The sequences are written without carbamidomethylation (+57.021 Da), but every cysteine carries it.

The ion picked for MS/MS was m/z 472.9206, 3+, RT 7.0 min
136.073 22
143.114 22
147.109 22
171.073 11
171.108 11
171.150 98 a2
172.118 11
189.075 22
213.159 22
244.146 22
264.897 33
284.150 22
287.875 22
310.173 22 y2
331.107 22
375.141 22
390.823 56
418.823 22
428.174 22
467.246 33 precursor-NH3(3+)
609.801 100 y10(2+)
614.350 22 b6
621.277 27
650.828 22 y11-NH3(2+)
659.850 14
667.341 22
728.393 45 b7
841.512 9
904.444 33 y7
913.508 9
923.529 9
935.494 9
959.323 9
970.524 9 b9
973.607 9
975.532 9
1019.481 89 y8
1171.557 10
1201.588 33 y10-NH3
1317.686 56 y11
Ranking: {"VVAKDTNIEHYK": 0.99}
Calculated mass: 1415.7409 Da
Mass error: -0.6 ppm
Share of listed intensity explained: 52%
Cleavages seen: 8 of 11
Precursor neutral mass: 1415.740 Da
Order not shown by the fragments: A3-K4, I8-E9, Y11-K12

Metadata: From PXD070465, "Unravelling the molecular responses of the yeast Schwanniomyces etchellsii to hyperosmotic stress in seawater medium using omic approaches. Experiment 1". Sample conditions: organism: Schwanniomyces etchellsii; strain: CECT 11406; material: yeast cells. The digesting enzyme was trypsin. Instrument = TripleTOF 6600+.